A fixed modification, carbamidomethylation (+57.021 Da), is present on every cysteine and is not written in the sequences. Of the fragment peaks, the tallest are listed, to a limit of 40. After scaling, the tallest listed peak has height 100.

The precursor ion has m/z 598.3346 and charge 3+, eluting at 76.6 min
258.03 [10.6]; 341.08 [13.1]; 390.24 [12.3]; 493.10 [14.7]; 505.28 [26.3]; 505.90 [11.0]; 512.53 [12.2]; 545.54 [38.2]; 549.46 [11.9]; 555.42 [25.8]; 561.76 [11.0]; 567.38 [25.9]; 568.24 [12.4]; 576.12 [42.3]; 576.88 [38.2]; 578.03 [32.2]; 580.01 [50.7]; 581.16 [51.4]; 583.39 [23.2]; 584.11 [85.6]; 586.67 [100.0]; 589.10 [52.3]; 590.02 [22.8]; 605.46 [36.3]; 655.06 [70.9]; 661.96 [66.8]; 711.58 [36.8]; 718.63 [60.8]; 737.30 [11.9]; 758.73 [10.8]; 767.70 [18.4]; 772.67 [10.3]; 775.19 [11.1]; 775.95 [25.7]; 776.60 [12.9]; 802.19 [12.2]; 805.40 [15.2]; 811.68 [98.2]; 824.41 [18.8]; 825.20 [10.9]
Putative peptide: K[Carbamyl]ADLISIGGGTYARSLK
Assignment confidence: weak, 60%
Close rivals: [Carbamyl]-KADLISIGGGTYARSLK (very weak, 30%)
From protein: Putative dipeptidase YtjP (ytjP, O34944)
Position in protein: 403-419
Peak annotations, assuming the first: {"341.08": "b3-NH3", "505.28": "y10++", "561.76": "y11++", "567.38": "b5-NH3", "568.24": "b5-NH3 isotope", "605.46": "y12++", "661.96": "y13++", "718.63": "y14++", "737.30": "y6", "775.95": "y15++", "811.68": "y16++", "824.41": "b16++ or b8-NH3"}

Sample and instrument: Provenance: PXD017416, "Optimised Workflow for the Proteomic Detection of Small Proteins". The sample was taken from Bacillus subtilis subsp. subtilis str. 168. Conditions of this sample: strain: 168 trp+; material: cells; extract: Lys-C digest; method: LTQ Orbitrap Elite, CID. Ion dissociation was performed by CID. The fragment scans are low resolution (about ±0.5 m/z).